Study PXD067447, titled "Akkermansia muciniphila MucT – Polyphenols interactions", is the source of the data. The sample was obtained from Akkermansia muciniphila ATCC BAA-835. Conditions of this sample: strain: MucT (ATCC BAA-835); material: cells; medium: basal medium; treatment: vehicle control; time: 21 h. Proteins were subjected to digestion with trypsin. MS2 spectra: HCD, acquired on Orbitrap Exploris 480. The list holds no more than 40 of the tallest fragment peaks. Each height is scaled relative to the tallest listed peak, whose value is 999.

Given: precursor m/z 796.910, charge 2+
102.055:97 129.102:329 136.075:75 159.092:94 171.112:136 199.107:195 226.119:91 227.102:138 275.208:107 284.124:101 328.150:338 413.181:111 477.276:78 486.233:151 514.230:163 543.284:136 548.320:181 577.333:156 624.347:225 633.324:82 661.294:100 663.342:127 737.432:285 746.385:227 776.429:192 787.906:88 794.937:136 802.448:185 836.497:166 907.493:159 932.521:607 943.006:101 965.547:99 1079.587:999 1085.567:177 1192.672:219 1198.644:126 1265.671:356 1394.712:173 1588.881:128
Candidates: {"TPEWFGVIDSWKK": 0.99}
Modifications: none
Molecular formula: C77H109N17O20
Explained intensity: 64%
Cleavages seen: 9 of 12
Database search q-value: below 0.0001
Protein: Acetolactate synthase (Amuc_1650, B2UM25)
Location: 360-372
Organism: Akkermansia muciniphila
Stretches of unproven order: G6-V7, S10-W11
Peak assignments: 1079.587 is y9; 932.521 is y8; 1265.671 is y10; 328.150 is b3; 129.102 is y1-H2O; 746.385 is y12^2+; 199.107 is b2; 776.429 is y6; 548.320 is y4; 1394.712 is y11; 514.230 is b4; 486.233 is a4; 227.102 is int PE; 171.112 is a2; 663.342 is y5; 413.181 is int PEW; 275.208 is y2; 661.294 is b5; 102.055 is imm E; 159.092 is imm W; 787.906 is parent-H2O^2+
Likely co-fragmented peptide: LTYKAPQPDAIINEVIFSSRK [z=3] - 477.276 is y4; 577.333 is b5; 624.347 is y5; 737.432 is y6; 802.448 is b7; 836.497 is y7; 965.547 is y8; 1085.567 is b10; 1192.672 is y10; 1198.644 is b11